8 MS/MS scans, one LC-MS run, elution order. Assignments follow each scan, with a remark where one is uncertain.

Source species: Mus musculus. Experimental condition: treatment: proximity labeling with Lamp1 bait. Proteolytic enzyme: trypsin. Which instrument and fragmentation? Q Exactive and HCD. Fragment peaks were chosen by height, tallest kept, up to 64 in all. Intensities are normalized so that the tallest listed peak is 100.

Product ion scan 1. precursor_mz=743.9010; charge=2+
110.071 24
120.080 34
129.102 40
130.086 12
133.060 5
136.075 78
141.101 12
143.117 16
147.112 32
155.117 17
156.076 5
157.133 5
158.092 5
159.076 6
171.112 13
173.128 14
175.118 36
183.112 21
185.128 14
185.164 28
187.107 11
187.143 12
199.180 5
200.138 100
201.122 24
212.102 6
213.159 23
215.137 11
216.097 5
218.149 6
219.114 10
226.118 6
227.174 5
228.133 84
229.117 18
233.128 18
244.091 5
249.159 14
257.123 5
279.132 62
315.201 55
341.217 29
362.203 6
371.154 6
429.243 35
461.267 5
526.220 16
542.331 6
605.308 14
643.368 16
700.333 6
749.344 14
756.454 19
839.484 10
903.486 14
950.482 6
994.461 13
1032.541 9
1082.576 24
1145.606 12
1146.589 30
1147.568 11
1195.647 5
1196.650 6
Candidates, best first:
- NLINQ(+0.98)M(+15.99)LTINPAK 0.85
- NLIN(+0.98)QM(+15.99)LTINPAK 0.15
Same sequence; the site is what is uncertain.
Assigned peaks under the best match: 200.138 [a2], 228.133 [b2], 315.201 [y3], 129.102 [y1-H2O], 429.243 [y4], 147.112 [y1], 1146.589 [y10], 341.217 [b3], 1082.576 [y10-CH4SO], 201.122 [y2-NH3], 756.454 [y7], 643.368 [y6], 903.486 [y8], 130.086 [y1-NH3], 1032.541 [y9], 218.149 [y2], 542.331 [y5]

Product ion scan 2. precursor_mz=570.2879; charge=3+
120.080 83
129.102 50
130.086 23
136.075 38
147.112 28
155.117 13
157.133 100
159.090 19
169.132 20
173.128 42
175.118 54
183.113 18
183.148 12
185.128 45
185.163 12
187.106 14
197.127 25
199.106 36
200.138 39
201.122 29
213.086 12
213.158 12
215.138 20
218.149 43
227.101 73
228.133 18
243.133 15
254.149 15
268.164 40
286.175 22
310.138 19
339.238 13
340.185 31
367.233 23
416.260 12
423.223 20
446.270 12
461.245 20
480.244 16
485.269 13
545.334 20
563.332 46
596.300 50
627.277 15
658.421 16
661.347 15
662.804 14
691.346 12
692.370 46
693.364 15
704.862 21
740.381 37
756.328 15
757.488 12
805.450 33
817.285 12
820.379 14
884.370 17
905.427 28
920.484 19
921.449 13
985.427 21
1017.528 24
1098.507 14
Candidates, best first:
- ALTVPELTQQ(+0.98)M(+15.99)FDAK 0.85
- ALTVPELTQ(+0.98)QM(+15.99)FDAK 0.15
Same sequence; the site is what is uncertain.
Assigned peaks under the best match: 157.133 [a2], 120.080 [F immonium], 129.102 [y1-H2O], 185.128 [b2], 218.149 [y2], 268.164 [b3-H2O], 200.138 [y2-H2O], 340.185 [PEL internal], 201.122 [y2-NH3], 147.112 [y1], 130.086 [y1-NH3], 367.233 [b4-H2O], 286.175 [b3], 985.427 [y8], 884.370 [y7], 480.244 [y4], 627.277 [y5], 820.379 [y7-CH4SO], 1098.507 [y9], 662.804 [y11++]

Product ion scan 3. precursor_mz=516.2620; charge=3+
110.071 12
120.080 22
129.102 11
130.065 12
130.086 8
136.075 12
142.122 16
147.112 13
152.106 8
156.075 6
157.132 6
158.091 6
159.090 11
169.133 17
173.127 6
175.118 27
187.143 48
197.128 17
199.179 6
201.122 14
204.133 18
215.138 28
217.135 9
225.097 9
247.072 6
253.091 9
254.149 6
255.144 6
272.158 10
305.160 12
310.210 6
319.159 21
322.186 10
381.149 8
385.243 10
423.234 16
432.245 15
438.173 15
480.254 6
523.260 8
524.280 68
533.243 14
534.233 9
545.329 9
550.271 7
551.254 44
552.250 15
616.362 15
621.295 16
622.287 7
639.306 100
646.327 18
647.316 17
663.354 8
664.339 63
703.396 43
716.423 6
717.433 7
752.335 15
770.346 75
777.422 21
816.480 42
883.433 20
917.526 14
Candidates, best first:
- N(+0.98)HQGLLLMDTTFR 0.95
Assigned peaks: 639.306 [y5], 770.346 [y6], 524.280 [y4], 664.339 [b6], 551.254 [b5], 175.118 [y1], 120.080 [F immonium], 777.422 [b7], 883.433 [y7], 646.327 [b6-H2O], 647.316 [b6-NH3], 423.234 [y3], 621.295 [y5-H2O], 752.335 [y6-H2O], 438.173 [b4], 533.243 [b5-H2O], 110.071 [H immonium], 305.160 [y2-NH3], 322.186 [y2], 225.097 [a2], 253.091 [b2], 534.233 [b5-NH3], 523.260 [a5], 381.149 [b3], 622.287 [y5-NH3], 247.072 [MD internal], 158.091 [y1-NH3]

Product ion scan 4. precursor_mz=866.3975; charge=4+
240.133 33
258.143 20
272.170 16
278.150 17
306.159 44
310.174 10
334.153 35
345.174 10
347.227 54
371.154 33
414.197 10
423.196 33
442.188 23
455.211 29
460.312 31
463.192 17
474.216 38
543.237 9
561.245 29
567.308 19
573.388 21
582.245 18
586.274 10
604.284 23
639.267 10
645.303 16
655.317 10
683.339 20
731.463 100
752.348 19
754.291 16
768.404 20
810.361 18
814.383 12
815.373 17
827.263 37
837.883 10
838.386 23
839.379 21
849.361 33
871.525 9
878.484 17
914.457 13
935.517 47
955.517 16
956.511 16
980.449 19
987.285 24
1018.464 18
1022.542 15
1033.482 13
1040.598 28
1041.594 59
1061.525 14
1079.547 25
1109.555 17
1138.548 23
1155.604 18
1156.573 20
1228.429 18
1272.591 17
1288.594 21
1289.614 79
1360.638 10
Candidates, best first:
- KESESC(+47.98)DC(+57.02)LQGFQLTHSLGGGTGSGM(+15.99)GTLLISK 0.40
Assigned peaks: 731.463 [y7], 347.227 [y3], 935.517 [y9], 474.216 [b4], 827.263 [b7], 240.133 [b2-H2O], 460.312 [y4], 561.245 [b5], 987.285 [b8], 573.388 [y5], 258.143 [b2], 1228.429 [b10], 1109.555 [y23-NH3++], 878.484 [y8], 1022.542 [y10], 345.174 [b3], 543.237 [b5-H2O]

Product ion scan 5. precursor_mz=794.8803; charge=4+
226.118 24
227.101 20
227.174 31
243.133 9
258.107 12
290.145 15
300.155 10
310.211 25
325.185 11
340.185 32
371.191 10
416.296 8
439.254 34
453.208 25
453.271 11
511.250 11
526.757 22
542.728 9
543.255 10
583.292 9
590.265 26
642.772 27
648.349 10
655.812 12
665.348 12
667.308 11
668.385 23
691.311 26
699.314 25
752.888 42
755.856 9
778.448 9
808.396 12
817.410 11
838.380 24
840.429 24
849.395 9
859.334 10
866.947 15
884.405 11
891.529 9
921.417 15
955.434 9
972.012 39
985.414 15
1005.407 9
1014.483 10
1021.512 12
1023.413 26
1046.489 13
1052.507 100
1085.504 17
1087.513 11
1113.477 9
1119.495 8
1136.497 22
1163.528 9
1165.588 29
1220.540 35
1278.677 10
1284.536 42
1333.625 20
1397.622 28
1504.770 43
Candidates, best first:
- LLEMNLM(+31.99)HAPQVADAILGNQM(+15.99)FTHYDR 0.55
- LLEM(+31.99)NLMHAPQVADAILGNQM(+15.99)FTHYDR 0.30
Same sequence; the site is what is uncertain.
Assigned peaks under the best match: 1284.536 [y10], 1220.540 [y10-CH4SO], 227.174 [b2], 1397.622 [y11], 642.772 [y10++], 691.311 [y5], 590.265 [y4], 699.314 [y11++], 453.208 [y3], 838.380 [y6], 1333.625 [y11-CH4SO], 1085.504 [b9], 985.414 [y7], 290.145 [y2], 921.417 [y7-CH4SO], 1046.489 [y18++], 258.107 [ADA internal], 655.812 [b11++], 884.405 [y15++], 511.250 [PQVAD internal], 325.185 [PQV internal], 371.191 [ADAI internal], 543.255 [b9++], 300.155 [DAI internal], 1113.477 [y8], 755.856 [y12++], 583.292 [b5-H2O]

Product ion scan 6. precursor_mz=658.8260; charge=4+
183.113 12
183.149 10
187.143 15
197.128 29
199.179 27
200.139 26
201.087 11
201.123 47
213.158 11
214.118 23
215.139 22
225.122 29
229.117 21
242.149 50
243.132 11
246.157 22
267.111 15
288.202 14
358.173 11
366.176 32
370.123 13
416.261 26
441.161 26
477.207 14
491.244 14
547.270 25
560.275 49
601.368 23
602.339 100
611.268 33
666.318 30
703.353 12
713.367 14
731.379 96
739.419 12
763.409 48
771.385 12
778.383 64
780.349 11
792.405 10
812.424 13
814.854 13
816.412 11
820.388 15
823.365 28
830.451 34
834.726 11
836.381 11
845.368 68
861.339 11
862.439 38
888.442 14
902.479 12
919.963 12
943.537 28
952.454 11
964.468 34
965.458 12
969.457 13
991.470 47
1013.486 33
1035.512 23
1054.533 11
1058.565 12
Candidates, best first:
- LQVEHPVTEMITGTDLVEWQLR with a potassium ion in place of a proton (+37.956 Da) (unlocalised) 0.40
Assigned peaks: 602.339 [y4], 731.379 [y5], 242.149 [b2], 830.451 [y6], 1013.486 [y17++], 366.176 [VEH internal], 225.122 [b2-NH3], 943.537 [y7], 416.261 [y3], 288.202 [y2], 713.367 [y5-H2O], 1058.565 [y8], 836.381 [b15-H2O++]

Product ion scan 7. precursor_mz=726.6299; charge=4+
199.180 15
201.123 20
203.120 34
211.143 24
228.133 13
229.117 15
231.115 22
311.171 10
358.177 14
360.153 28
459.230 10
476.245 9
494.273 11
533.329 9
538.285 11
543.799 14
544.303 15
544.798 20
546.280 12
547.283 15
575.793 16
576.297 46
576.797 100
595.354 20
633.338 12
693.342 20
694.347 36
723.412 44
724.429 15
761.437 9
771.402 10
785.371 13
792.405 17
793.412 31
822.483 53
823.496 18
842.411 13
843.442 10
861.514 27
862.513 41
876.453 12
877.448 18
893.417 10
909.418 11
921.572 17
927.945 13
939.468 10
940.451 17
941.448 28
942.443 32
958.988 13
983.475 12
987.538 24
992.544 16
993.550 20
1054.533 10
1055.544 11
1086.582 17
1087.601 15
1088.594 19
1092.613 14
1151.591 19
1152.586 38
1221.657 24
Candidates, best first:
- RPLIDQVVQTALSETQDPEEVSVTVK + a sodium ion in place of a proton (+21.982 Da) (site open) 0.40
Assigned peaks: 822.483 [b7], 723.412 [b6], 987.538 [y9], 595.354 [b5], 958.988 [b17++], 785.371 [y14++], 927.945 [y17++], 983.475 [y18-NH3++], 494.273 [y9++], 533.329 [y5], 761.437 [y7]

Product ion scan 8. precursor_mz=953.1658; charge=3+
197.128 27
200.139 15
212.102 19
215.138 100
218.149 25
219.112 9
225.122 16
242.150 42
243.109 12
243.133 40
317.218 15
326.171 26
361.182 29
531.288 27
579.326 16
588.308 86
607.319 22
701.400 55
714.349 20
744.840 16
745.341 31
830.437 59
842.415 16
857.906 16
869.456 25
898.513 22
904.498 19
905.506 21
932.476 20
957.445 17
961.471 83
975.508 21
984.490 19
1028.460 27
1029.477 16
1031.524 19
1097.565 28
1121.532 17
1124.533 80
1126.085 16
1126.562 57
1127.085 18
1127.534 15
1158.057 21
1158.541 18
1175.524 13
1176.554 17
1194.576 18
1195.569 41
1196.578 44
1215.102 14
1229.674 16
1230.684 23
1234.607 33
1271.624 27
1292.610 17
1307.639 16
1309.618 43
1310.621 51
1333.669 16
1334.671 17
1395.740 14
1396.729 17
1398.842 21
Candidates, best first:
- LQVEHPVTEC(+57.02)ITGLDLVQEMILVAK with a sodium ion in place of a proton (+21.982 Da) (unlocalised) 0.40
Assigned peaks: 242.150 [b2], 218.149 [y2], 607.319 [b5], 1158.057 [b20++], 857.906 [b15++], 1126.085 [y20++], 579.326 [a5], 225.122 [b2-NH3], 317.218 [y3], 200.139 [y2-H2O]